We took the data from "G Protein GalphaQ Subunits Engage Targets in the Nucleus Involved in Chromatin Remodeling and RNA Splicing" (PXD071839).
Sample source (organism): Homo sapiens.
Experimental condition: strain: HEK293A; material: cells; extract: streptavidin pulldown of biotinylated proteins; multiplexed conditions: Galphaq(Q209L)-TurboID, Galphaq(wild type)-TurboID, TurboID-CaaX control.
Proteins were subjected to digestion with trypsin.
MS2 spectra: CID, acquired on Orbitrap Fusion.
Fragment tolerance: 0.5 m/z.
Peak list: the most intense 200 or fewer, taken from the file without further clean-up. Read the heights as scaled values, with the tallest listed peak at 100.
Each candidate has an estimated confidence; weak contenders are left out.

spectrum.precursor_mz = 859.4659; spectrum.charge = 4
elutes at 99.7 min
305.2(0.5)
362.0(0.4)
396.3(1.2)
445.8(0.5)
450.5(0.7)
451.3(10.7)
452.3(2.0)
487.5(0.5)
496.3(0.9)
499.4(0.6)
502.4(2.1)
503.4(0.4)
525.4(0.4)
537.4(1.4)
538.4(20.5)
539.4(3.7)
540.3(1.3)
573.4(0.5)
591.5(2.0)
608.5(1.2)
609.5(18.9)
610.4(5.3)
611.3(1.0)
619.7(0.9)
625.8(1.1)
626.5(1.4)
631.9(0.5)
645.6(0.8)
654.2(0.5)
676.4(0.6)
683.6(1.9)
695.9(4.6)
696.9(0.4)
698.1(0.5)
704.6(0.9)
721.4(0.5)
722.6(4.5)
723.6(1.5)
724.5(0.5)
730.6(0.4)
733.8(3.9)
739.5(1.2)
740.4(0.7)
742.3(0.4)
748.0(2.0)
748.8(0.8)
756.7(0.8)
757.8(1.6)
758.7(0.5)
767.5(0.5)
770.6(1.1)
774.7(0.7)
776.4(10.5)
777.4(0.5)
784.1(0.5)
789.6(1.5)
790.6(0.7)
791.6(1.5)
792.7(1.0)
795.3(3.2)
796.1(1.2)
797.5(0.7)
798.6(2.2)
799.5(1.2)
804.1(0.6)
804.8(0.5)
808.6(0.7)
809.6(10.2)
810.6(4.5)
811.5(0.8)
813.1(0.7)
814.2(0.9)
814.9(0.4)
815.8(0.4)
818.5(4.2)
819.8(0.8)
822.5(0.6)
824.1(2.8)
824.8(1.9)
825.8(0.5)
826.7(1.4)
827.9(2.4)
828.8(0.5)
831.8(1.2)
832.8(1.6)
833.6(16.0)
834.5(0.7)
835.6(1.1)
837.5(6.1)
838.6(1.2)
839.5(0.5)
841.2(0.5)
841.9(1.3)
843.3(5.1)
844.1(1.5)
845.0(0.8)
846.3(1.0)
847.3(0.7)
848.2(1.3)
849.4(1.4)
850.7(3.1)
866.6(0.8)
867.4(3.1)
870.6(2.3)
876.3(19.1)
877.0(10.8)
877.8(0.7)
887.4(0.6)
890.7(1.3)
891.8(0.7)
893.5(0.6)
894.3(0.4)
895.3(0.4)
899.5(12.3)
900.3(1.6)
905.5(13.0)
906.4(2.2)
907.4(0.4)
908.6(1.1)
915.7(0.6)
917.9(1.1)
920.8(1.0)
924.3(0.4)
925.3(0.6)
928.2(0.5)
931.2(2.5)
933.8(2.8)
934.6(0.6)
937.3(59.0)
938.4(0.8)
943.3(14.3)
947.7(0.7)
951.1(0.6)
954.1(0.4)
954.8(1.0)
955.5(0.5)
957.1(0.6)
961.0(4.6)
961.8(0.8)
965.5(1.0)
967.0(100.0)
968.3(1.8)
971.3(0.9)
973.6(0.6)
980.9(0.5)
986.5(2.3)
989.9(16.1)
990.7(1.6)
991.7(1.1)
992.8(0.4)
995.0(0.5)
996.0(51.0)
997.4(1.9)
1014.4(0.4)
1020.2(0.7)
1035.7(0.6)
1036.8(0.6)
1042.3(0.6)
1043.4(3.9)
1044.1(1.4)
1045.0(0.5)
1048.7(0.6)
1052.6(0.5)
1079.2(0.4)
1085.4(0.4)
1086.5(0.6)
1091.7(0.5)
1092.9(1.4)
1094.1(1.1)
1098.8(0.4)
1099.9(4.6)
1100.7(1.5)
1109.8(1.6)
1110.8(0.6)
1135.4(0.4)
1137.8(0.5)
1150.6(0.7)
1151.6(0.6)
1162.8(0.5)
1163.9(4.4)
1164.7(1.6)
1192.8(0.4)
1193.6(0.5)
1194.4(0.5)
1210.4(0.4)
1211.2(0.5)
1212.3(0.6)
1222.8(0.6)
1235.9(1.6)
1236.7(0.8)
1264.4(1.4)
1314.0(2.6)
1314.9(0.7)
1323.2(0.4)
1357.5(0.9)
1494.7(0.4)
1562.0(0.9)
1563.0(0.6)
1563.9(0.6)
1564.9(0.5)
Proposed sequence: [TMTpro]-GHYEVTGSDDETGK[TMTpro]LQGSGVSLASK[TMTpro]
Est. probability: 99%
Other candidates: none close
Elemental formula: C129[13C]21H243N33[15N]6O51; Precursor mass error: +5.8 ppm; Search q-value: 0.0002; Protein match: Neuroblast differentiation-associated protein AHNAK (AHNAK, Q09666); Measured neutral mass: 3433.834 Da
Fragment ions: y1 = 451.3; y1 isotope = 452.3; y2 = 538.4; y2 isotope = 539.4; y3 = 609.5; y3 isotope = 610.4; y4 = 722.6; y4 isotope = 723.6; b11++ = 748.0; b16+++ = 776.4; b12++ = 798.6; y5 = 809.6; y5 isotope = 810.6; b20+++ or y21-H2O+++ = 876.3; b21-H2O+++ or b21-NH3+++ = 899.5; b21+++ = 905.5; b22-H2O+++ or b22-NH3+++ = 937.3; b23+++ = 967.0; b24-H2O+++ or b24-NH3+++ = 989.9; b24+++ = 996.0; b14++ = 1043.4; b15++ = 1099.9; b16++ = 1163.9